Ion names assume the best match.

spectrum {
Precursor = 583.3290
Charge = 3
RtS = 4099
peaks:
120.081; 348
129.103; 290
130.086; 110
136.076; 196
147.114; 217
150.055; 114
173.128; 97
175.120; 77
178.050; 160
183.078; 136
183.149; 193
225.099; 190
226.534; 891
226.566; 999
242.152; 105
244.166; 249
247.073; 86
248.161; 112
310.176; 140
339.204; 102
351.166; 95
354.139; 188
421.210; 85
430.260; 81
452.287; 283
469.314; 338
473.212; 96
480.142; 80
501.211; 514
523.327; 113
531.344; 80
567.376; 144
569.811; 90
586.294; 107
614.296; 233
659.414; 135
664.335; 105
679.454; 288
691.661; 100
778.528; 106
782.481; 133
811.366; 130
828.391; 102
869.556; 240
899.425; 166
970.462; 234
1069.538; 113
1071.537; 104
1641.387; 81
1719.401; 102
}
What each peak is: 147.114 -> y1; 310.176 -> y2; 586.294 -> y4; 828.391 -> y6; 899.425 -> y7; 970.462 -> y8; 1069.538 -> y9; 469.314 -> b4; 679.454 -> b6; 778.528 -> b7; 129.103 -> y1-H2O; 130.086 -> y1-NH3; 421.210 -> y3-H2O; 811.366 -> y6-NH3; 452.287 -> b4-NH3; 242.152 -> internal VAA; 120.081 -> imm F; 136.076 -> imm Y
Call: KLINPLVAAQNFEYK 0.50 or KLLNPLVAAQNFEYK 0.50
Mass alone cannot separate the I and L versions.
Measured neutral mass: 1746.965 Da

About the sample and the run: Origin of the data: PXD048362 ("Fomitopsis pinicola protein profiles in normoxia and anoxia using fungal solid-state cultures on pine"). Origin (species): Fomitopsis pinicola. The sample was digested using trypsin. The instrument was Orbitrap Exploris 480.